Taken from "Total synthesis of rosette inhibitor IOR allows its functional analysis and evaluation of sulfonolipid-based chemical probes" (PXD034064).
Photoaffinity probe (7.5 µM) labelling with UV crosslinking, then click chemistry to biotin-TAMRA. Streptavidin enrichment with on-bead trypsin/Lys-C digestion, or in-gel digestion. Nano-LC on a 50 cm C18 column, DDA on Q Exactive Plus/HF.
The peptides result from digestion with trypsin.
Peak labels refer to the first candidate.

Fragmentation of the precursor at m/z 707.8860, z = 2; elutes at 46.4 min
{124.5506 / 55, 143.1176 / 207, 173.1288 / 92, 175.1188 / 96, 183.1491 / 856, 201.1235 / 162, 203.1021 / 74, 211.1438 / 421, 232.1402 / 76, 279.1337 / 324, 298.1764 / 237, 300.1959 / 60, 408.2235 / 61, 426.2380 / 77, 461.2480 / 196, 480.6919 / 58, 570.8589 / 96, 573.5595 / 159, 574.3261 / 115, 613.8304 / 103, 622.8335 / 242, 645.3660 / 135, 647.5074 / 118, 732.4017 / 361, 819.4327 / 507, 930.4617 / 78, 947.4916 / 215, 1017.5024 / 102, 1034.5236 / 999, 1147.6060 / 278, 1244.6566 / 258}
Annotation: y1 at 175.1188, y2 at 232.1402, y4 at 461.2480, y5 at 574.3261, y6 at 645.3660, y7 at 732.4017, y8 at 819.4327, y9 at 947.4916, y10 at 1034.5236, y11 at 1147.6060, y12 at 1244.6566, y12++ at 622.8335, y9-NH3 at 930.4617, y10-NH3 at 1017.5024, y12-H2O++ at 613.8304, a2 at 143.1176, int(LS-CO) at 173.1288, int(PL-CO) at 183.1491, int(LS) at 201.1235, int(PL) at 211.1438, int(PLS) at 298.1764, int(PLSQ) at 426.2380
Best hit: AVPLSQSSALTQGR
Certainty: near certain
Competing matches: none
Formula: C59H103N19O21
Theoretical neutral mass: 1413.7576 Da
Precursor mass error: -0.1 ppm
Explained intensity: 85%
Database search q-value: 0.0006
From protein: Amino acid adenylation domain-containing protein (PTSG_07900, F2UGN2)
Location: 782-795
Protein's organism: Salpingoeca rosetta
Observed mass: 1413.757 Da